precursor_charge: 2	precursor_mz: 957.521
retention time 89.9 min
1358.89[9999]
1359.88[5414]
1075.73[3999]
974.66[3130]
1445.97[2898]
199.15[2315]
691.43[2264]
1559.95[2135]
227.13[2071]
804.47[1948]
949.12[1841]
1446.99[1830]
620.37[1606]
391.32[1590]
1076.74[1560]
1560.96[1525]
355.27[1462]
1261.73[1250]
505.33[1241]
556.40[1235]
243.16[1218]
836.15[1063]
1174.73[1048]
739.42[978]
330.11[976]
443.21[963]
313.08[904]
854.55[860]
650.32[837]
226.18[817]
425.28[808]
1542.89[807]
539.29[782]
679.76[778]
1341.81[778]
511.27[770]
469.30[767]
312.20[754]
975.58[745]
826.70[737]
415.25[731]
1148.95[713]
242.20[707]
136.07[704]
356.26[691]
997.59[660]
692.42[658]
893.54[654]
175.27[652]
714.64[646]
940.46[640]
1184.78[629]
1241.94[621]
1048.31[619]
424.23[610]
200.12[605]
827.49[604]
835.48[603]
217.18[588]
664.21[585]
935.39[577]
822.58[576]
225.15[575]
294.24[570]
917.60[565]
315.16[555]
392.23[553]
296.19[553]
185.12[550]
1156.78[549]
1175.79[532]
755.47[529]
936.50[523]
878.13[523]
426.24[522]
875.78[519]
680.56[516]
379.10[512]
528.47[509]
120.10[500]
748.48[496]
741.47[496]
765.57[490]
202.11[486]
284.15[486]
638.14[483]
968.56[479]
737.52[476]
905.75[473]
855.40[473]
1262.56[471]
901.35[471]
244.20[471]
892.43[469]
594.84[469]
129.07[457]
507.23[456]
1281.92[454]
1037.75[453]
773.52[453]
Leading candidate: LLQNSPSVTGLLADNPFK
Estimated confidence: almost certain
Monoisotopic mass: 1913.0258 Da
Organism: Toxoplasma gondii
Neutral mass: 1913.027 Da
Peak identities: 294.24 (y2); 391.32 (y3); 505.33 (y4); 620.37 (y5); 691.43 (y6); 804.47 (y7); 917.60 (y8); 974.66 (y9); 1075.73 (y10); 1174.73 (y11); 1261.73 (y12); 1358.89 (y13); 1445.97 (y14); 1559.95 (y15); 227.13 (b2); 355.27 (b3); 469.30 (b4); 556.40 (b5); 940.46 (b9); 997.59 (b10); 1156.78 (y11-H2O); 1341.81 (y13-NH3); 1542.89 (y15-NH3); 539.29 (b5-NH3); 822.58 (b8-NH3); 199.15 (a2); 528.47 (a5); 120.10 (imm(F)); 392.23 (y3 M+1); 692.42 (y6 M+1); 975.58 (y9 M+1); 1076.74 (y10 M+1); 1175.79 (y11 M+1); 1262.56 (y12 M+1); 1359.88 (y13 M+1); 1446.99 (y14 M+1); 1560.96 (y15 M+1)

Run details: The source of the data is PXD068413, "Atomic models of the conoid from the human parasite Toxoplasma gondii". This sample is of Toxoplasma gondii origin. The enzyme used for digestion was trypsin. The measurements were made on Orbitrap Eclipse. Expect fragment mass errors of up to 0.5 m/z.